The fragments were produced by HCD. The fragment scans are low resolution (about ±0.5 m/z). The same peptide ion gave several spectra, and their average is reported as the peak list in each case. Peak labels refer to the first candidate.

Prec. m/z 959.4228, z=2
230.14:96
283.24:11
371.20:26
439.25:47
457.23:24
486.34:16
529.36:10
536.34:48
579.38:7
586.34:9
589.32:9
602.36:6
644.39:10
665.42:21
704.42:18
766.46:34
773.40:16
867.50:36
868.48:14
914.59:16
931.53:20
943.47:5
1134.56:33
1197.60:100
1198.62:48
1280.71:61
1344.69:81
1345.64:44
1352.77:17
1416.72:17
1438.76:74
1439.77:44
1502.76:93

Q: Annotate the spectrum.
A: 536.34 (y(4)); 665.42 (y(5) +E); 766.46 (y(6) +T); 867.50 (y(7) +T); 1197.60 (y(10) +SDQ); 1344.69 (y(11) +F); 1502.76 (y(13) +SA); 230.14 (b(2) +DN); 486.34 (b(5)-NH3); 704.42 (b(7)-NH3); 1134.56 (b(11)-H2O); 868.48 (y(7) iso1); 1198.62 (y(10) iso1); 1345.64 (y(11) iso1)

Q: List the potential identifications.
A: DNSVSAFSDQTTEEIM(ox)K (confident, 99%)

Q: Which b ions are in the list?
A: b2.

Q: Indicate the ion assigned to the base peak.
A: At m/z 1197.60: y(10), corresponding to the last 10 residues (SDQTTEEIMK), charge 1+.